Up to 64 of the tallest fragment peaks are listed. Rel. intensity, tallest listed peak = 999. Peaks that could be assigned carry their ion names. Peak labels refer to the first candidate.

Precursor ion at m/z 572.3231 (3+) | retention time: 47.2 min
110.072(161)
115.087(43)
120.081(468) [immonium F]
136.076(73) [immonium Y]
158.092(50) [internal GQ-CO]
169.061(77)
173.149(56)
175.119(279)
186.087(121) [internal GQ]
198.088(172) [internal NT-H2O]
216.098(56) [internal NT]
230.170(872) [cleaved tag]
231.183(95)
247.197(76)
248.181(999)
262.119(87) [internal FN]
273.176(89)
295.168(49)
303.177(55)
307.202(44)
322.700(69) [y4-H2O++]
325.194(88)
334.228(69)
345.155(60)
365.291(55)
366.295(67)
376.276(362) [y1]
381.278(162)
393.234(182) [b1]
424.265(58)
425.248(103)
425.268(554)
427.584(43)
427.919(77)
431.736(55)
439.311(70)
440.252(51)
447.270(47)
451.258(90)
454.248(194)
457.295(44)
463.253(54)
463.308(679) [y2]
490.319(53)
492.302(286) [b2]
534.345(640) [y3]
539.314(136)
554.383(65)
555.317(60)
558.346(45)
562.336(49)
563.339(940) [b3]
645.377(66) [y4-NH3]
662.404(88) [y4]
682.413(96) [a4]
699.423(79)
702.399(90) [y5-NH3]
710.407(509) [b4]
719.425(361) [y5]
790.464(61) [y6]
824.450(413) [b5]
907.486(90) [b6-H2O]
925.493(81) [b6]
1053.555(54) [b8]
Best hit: (+229.16)-YVAFNTAGQASK(+229.16) (0.99)
Explained intensity: 61%
Backbone bonds with an ion: 11 of 11
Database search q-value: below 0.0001
From protein: Fructose-1,6-bisphosphate aldolase (cbbA, Q8VW88)
Protein positions: 320-331
Organism: Synechococcus elongatus
Stretches of unproven order: none

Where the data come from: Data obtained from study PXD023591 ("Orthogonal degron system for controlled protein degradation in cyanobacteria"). Derived from Synechococcus elongatus PCC 7942 = FACHB-805. The enzyme used for digestion was trypsin.